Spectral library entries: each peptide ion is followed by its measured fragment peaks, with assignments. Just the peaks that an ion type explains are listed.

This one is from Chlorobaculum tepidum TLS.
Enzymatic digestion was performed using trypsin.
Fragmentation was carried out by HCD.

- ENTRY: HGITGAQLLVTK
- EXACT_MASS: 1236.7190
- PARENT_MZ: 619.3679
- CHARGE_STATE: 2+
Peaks
[195.088, 80] <b2>
[201.123, 25] <int VT>
[230.115, 13] <int TGA>
[230.150, 18] <y2-H2O>
[248.160, 100] <y2>
[290.162, 38] <b3-H2O>
[308.172, 34] <b3>
[347.229, 28] <y3>
[460.312, 20] <y4>
[466.240, 18] <b5>
[537.277, 32] <b6>
[573.397, 15] <y5>
[610.363, 18] <precursor-H2O++>
[665.338, 83] <b7>
[778.419, 83] <b8>
[829.516, 15] <y8>
[891.506, 78] <b9>
[930.560, 45] <y9>
[1043.646, 35] <y10>
[1100.669, 50] <y11>
END
P(correct): 0.99

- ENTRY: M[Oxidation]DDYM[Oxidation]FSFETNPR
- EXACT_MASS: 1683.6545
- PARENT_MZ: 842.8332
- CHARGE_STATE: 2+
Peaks
[199.071, 13] <b2-CH4SO>
[255.145, 28] <y2-NH3>
[263.069, 40] <b2>
[272.172, 34] <y2>
[314.098, 13] <b3-CH4SO>
[378.096, 48] <b3>
[487.262, 31] <y4>
[616.305, 19] <y5>
[763.373, 33] <y6>
[850.403, 71] <y7>
[997.472, 100] <y8>
[1080.509, 54] <y9-CH4SO>
[1243.575, 17] <y10-CH4SO>
[1358.595, 19] <y11-CH4SO>
END
P(correct): 0.99